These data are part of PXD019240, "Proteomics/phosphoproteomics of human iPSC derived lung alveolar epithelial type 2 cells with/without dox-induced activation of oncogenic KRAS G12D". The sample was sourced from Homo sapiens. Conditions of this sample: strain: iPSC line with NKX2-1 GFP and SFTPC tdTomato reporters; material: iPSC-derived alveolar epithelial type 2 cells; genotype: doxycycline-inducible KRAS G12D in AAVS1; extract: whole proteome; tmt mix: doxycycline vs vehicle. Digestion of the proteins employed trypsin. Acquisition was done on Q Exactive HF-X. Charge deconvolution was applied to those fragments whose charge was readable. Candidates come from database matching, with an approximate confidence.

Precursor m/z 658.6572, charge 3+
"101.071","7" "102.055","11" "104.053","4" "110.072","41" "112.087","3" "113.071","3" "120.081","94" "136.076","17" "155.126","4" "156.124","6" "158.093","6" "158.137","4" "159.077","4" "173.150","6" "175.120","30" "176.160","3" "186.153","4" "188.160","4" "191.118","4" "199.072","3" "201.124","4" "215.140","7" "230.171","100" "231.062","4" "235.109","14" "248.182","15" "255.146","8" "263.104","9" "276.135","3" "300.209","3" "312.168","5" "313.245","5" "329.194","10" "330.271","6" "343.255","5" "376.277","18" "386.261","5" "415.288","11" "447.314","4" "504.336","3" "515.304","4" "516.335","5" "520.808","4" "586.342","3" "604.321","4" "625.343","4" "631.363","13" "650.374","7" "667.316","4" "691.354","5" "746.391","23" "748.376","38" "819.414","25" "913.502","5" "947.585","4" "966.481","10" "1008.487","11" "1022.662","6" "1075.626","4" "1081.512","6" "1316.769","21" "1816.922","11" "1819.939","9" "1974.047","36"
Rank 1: K(tmt)GTDDFDFAGSFQGPR
Reliability: 85%
Competing matches: (tmt)-KGTDDFDFAGSFQGPR - 15%
The fragments leave the site open.
Mods: a TMT 6/10/11-plex tag on K1
Formula: C85[13C]4H129N22[15N]O28
Theoretical neutral mass: 1972.9482 Da
Mass error: +0.8 ppm
Share of listed intensity explained: 60%
Cleavages seen: 12 of 15
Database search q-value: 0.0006
Source protein: CCAAT/enhancer-binding protein zeta (CEBPZ, Q03701)
Order not fixed by the main ion series: K1-G2, F12-Q13, G14-P15
Assignments (first sequence): 101.071 (Imm-Q), 112.087 (Imm-R-NH3), 120.081 (Imm-F), 158.093 (y1-NH3), 159.077 (int. GT), 175.120 (y1), 230.171 (whole tag), 231.062 (int. DD), 235.109 (int. SF), 255.146 (y2-NH3), 263.104 (int. DF), 276.135 (int. FQ), 312.168 (y3-NH3), 329.194 (y3), 330.271 (a1), 415.288 (b2), 516.335 (b3), 604.321 (y5), 631.363 (b4), 691.354 (y6), 746.391 (b5), 748.376 (y7), 819.414 (y8), 966.481 (y9), 1008.487 (b7), 1081.512 (y10)